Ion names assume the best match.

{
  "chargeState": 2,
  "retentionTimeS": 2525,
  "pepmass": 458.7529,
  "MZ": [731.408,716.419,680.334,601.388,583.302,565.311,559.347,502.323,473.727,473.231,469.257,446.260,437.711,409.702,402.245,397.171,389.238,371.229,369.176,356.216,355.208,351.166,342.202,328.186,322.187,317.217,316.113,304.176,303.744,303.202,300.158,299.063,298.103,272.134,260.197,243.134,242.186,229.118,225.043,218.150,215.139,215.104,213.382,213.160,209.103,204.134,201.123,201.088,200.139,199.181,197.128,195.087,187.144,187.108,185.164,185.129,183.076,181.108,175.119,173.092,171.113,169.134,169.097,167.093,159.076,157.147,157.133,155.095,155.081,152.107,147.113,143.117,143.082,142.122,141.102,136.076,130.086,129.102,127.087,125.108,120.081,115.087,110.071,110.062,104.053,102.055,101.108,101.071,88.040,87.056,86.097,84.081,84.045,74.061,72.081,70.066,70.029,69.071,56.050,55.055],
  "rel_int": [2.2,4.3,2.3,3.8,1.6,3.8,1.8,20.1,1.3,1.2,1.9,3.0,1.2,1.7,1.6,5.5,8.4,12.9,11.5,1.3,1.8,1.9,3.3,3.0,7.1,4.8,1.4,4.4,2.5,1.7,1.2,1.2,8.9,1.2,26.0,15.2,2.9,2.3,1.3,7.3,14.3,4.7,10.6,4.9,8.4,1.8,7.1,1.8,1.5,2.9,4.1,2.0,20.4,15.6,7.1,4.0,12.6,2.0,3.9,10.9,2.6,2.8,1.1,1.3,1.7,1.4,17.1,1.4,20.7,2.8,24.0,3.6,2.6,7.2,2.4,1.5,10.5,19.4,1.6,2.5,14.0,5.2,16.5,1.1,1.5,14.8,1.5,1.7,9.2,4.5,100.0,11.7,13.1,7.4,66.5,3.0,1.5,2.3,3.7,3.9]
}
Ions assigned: V immonium at 72.08; E-H2O immonium at 84.05; K-NH3 immonium at 84.08; L/I immonium at 86.10; D immonium at 88.04; K immonium at 101.11; a(1) at 102.06; y(1)-H2O at 129.10; y(1)-NH3 at 130.09; y(1) at 147.11; a(2) at 173.09; b(2)-H2O at 183.08; internal VL-CO at 185.16; internal DV-CO at 187.11; b(2) at 201.09; internal VL at 213.16; internal DV at 215.10; internal LE-CO at 215.14; y(2)-H2O at 242.19; internal LE at 243.13; y(2) at 260.20; b(3)-H2O at 298.10; b(3) at 316.11; internal DVL at 328.19; internal VLE at 342.20; internal LEL at 356.22; y(3)-H2O at 371.23; y(3) at 389.24; b(4)-H2O at 397.17; y(4) at 502.32; y(5) at 601.39; y(6) at 716.42
First choice: EADVLELK [0.99]
PTMs: none
Calculated monoisotopic mass: 915.4913 Da
Mass error: -0.1 ppm
Share of listed intensity explained: 62%
Bond coverage: 6 of 7
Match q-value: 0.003
Species: Fructobacillus tropaeoli
Neutral mass: 915.491 Da

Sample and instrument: The sample is from Fructobacillus tropaeoli. The digestion used trypsin. The measurements used Q Exactive HF as the mass spectrometer and HCD for fragmentation.